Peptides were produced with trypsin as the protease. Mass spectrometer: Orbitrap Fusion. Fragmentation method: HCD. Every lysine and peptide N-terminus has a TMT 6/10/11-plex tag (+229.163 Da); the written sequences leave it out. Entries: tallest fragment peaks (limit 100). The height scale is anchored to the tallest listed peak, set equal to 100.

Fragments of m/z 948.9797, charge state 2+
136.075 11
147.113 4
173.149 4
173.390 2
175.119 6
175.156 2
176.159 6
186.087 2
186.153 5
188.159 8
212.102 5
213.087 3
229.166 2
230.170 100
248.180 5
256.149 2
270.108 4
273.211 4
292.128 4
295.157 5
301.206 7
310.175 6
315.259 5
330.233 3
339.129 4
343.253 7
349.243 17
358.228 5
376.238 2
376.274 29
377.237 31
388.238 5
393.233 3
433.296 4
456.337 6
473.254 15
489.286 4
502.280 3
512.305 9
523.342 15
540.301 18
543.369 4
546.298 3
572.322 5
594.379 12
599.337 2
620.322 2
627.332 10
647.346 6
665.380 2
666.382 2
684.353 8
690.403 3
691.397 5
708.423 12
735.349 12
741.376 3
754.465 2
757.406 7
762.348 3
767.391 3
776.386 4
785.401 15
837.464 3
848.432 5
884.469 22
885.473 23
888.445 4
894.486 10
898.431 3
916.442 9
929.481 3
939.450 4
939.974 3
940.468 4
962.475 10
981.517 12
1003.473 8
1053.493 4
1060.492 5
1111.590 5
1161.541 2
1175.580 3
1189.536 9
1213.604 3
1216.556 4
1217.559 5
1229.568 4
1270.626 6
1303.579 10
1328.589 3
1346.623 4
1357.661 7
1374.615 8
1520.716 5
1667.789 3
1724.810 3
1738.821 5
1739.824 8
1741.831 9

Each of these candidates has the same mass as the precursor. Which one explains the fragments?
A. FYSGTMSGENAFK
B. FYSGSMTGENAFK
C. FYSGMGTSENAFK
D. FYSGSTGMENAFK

A, FYSGTMSGENAFK. b and y ions matched: 22 for A, 19 for B, 17 for C and 17 for D.

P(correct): 0.99
Explained peaks: {"intact tag": 230.170, "b1": 377.237, "y1": 376.274, "b2": 540.301, "a1": 349.243, "b5": 785.401, "y2": 523.342, "y4": 708.423, "y3": 594.379, "y7": 981.517, "imm(Y)": 136.075, "b10": 1303.579, "b3": 627.332, "y6": 894.486, "b6": 916.442, "b9": 1189.536, "a2": 512.305, "b4": 684.353, "b7": 1003.473, "b11": 1374.615, "a5": 757.406, "y11": 1357.661, "y10": 1270.626, "b8": 1060.492, "y12": 1520.716, "y4-NH3": 691.397, "a11": 1346.623, "precursor-NH3++": 940.468, "a6": 888.445, "b6-H2O": 898.431, "b5-H2O": 767.391, "y9": 1213.604, "y5": 837.464, "precursor-H2O++": 939.974, "a9": 1161.541, "a3": 599.337, "int NA": 186.087}